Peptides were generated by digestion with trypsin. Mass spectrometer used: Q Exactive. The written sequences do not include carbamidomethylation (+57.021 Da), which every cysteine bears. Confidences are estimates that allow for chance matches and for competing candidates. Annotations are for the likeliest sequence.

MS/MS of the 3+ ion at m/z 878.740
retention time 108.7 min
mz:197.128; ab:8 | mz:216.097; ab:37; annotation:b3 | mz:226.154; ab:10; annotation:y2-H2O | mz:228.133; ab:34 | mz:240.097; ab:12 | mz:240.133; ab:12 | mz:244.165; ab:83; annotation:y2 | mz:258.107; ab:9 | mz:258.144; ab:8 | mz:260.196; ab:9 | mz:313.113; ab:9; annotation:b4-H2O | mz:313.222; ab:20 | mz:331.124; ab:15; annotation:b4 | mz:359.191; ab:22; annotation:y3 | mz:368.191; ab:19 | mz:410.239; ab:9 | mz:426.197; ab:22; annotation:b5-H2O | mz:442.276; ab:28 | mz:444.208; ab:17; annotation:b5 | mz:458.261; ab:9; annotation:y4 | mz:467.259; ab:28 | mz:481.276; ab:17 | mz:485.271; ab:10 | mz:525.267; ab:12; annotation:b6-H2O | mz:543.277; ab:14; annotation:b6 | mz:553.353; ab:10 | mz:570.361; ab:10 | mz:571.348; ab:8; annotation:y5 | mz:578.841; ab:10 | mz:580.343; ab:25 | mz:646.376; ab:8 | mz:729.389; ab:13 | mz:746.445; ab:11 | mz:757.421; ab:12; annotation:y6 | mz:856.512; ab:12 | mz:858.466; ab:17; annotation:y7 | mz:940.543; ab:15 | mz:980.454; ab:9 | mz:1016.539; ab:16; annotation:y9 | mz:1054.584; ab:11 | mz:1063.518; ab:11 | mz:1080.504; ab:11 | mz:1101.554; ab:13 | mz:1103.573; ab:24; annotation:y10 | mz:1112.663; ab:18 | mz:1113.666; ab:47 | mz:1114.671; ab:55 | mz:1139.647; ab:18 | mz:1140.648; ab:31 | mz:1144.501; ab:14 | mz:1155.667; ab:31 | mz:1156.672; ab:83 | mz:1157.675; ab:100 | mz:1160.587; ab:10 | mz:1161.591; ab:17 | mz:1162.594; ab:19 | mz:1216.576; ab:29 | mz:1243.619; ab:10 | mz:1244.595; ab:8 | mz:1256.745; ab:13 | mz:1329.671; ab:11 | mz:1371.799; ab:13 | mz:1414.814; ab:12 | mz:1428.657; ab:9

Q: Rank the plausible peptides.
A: SAGDLVEQEGDSQSQSSATWLVDPK (confidence 99%)